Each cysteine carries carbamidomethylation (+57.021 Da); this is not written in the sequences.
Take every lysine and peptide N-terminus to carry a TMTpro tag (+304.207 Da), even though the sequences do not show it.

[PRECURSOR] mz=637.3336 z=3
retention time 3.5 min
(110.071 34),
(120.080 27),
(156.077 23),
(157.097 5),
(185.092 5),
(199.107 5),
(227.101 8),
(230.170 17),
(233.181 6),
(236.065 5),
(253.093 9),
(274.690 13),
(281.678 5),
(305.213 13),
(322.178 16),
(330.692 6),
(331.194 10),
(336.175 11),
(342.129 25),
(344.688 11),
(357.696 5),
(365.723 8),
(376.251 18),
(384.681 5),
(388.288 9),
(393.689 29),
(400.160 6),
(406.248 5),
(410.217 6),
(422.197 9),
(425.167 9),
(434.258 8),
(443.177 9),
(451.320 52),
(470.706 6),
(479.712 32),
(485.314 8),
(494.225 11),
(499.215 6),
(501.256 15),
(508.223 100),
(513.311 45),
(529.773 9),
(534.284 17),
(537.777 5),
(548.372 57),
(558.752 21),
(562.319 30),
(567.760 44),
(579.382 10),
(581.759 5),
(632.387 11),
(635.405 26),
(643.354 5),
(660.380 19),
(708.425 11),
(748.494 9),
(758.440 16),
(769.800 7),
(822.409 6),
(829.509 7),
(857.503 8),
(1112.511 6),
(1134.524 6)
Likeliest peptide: NDHDGDGFISPK [confident]
Modified residues: only the fixed ones | Molecular formula: C71[13C]14H130N18[15N]4O27 | Precursor mass error: -1.9 ppm | Bonds covered: 10 of 11 | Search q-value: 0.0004 | Organism: Homo sapiens | Order not fixed by the main ion series: N1-D2
Fragment ions:
110.071  imm(H)
120.080  imm(F)
157.097  internal-SP-28
185.092  internal-SP
253.093  internal-DH
274.690  y2(2+)
305.213  cleaved tag
336.175  b3(2+)
384.681  b4-18(2+)
393.689  b4(2+)
422.197  b5(2+)
451.320  y1
470.706  b6-18(2+)
479.712  b6(2+)
499.215  b7-18(2+)
508.223  b7(2+)
534.284  b2
548.372  y2
581.759  b8(2+)
635.405  y3
643.354  a3
748.494  y4

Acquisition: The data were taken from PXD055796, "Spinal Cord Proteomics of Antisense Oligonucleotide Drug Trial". Organism(s): Homo sapiens. Sample conditions: run type: fraction series; material: spinal cord tissue; extract: high-pH reversed-phase peptide fraction; fraction: 60. The digest was prepared with trypsin. For these measurements the instrument was Orbitrap Astral and fragmentation was done by HCD.